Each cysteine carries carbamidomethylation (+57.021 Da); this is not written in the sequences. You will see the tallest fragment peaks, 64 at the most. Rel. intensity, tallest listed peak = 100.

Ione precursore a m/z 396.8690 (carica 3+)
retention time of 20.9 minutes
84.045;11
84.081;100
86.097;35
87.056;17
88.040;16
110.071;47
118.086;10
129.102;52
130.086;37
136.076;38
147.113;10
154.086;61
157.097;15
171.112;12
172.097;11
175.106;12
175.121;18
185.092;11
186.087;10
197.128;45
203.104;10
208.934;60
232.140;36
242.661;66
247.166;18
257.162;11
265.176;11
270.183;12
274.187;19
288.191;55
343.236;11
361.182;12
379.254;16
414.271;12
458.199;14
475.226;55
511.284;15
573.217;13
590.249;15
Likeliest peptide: KTLANADNEGR - 99%
Mods: none
Calculated monoisotopic mass: 1187.5895 Da
Precursor mass error: -3.6 ppm
Explained intensity: 37%
Bonds covered: 7 of 10
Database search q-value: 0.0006
Measured neutral mass: 1187.585 Da
What each peak is:
  175.121 y1
  232.140 y2
  361.182 y3
  475.226 y4
  590.249 y5
  343.236 b3
  414.271 b4
  458.199 y4-17
  573.217 y5-17
  511.284 b5-17
  84.045 immonium E-18
  84.081 immonium K-17
  86.097 immonium L/I
  87.056 immonium N
  88.040 immonium D

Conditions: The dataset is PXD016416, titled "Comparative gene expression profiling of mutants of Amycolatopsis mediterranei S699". Material from Amycolatopsis mediterranei S699 was analysed. Enzyme: trypsin. Instrument = Q Exactive.